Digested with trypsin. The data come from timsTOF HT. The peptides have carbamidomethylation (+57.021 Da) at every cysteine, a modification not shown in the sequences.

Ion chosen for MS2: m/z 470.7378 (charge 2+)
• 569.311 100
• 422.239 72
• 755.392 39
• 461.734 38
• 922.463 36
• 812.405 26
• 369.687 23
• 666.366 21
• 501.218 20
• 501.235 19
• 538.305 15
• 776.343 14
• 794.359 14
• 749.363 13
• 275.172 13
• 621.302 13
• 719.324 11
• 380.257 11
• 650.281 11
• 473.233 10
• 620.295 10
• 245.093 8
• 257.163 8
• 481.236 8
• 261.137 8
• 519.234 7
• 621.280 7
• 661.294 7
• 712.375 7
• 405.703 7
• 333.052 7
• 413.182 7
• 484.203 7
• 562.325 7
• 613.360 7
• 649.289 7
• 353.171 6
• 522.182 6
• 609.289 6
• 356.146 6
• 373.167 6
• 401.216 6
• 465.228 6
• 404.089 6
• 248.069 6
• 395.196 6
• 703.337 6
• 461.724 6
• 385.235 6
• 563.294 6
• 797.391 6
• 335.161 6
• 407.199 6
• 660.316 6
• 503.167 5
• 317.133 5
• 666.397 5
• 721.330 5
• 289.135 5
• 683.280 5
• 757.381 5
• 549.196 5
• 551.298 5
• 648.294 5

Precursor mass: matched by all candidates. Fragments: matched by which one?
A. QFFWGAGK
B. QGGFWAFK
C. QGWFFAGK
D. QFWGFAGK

The answer is C. b and y ions matched to peaks: 4 for A, 4 for B, 7 for C and 5 for D.

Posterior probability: 0.99
Assigned peaks:
| m/z | ion |
|---|---|
| 275.17 | y3 |
| 369.69 | y6-NH3²⁺ |
| 422.24 | y4 |
| 461.73 | parent-H2O²⁺ |
| 501.22 | b4-H2O |
| 519.23 | b4 |
| 569.31 | y5 |
| 648.29 | b5-H2O |
| 649.29 | b5-NH3 |
| 719.32 | b6-H2O |
| 755.39 | y6 |
| 776.34 | b7-H2O |
| 794.36 | b7 |
| 812.41 | y7 |